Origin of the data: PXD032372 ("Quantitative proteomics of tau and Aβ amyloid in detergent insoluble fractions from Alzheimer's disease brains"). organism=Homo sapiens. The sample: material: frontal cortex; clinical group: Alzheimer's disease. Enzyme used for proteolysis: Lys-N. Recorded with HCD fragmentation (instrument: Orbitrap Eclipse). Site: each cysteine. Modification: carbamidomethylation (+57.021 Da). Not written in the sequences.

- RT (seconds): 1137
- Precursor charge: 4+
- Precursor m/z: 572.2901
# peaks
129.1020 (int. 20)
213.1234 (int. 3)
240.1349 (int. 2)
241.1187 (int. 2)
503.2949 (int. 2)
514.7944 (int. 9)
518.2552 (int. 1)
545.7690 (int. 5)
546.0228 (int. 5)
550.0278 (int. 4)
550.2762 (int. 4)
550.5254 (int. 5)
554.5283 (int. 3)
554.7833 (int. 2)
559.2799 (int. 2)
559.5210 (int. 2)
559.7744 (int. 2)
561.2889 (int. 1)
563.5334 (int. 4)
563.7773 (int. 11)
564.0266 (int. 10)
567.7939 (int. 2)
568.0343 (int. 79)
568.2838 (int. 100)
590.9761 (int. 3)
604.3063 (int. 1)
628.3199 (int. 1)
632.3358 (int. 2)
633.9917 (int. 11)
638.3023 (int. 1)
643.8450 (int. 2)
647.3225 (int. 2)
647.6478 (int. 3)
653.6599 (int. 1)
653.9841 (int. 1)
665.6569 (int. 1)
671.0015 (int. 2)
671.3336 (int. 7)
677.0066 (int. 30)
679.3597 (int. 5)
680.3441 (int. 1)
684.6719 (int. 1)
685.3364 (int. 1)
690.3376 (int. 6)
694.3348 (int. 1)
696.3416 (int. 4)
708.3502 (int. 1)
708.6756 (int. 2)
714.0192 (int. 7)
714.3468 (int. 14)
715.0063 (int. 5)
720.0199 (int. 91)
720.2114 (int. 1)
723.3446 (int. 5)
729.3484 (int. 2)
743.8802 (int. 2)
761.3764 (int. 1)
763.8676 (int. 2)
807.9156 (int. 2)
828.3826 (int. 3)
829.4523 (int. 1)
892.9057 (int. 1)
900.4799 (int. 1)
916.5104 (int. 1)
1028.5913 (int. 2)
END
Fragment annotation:
503.2949: y4
632.3358: y5
761.3764: y6
643.8450: y10^2
679.3597: y11^2
743.8802: y12^2
807.9156: y13^2
590.9761: y14^3
633.9917: y15^3
677.0066: y16^3
720.0199: y17^3
638.3023: b15^3
690.3376: b16^3
240.1349: b2-H2O
241.1187: b2-NH3
567.7939: precursor-H2O^4
568.0343: precursor-NH3^4
568.2838: precursor-NH3^4+i
Proposed peptides:
1. KEEERQEALRQQEEERKA (prob. 0.99)
Calculated mass: 2285.1360 Da
Share of listed intensity explained: 67%
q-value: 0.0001
Source protein: Complexin-2 (CPLX2, Q6PUV4)
Residues: 33-50
Organism: Homo sapiens
Neutral mass: 2285.131 Da
Stretches of unproven order: L9-Q12, K17-A18